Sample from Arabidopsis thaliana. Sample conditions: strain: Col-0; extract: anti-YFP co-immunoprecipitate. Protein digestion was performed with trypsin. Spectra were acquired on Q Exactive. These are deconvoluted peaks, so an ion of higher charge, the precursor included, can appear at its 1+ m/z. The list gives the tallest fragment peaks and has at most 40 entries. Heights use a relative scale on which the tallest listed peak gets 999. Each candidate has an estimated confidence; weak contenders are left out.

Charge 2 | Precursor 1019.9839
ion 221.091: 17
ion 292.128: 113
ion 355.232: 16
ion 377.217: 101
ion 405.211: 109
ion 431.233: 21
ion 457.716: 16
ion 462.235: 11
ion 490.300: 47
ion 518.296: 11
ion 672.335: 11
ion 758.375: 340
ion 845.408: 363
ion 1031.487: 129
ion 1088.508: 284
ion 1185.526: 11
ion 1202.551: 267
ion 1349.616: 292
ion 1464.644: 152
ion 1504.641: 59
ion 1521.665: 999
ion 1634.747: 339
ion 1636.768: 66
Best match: YGAIIGDFNGWSPTENAAR (firm, 99%)
Formula: C91H131N25O29
Intensity explained: 98%
Neutral mass: 2037.953 Da
Order not fixed by the main ion series: Y1-G2, P13-E15, N16-R19
Matched peaks:
- y14+, 1521.665
- y8+, 845.408
- y7+, 758.375
- y15+, 1634.747
- y12+, 1349.616
- y10+, 1088.508
- y11+, 1202.551
- y13+, 1464.644
- y9+, 1031.487
- b3+, 292.128
- b4+, 405.211
- a4+, 377.217
- y14-NH3+, 1504.641
- a5+, 490.300
- y4+, 431.233
- b2+, 221.091
- int GAII, 355.232
- b5+, 518.296
- b7-H2O+, 672.335
- y11-NH3+, 1185.526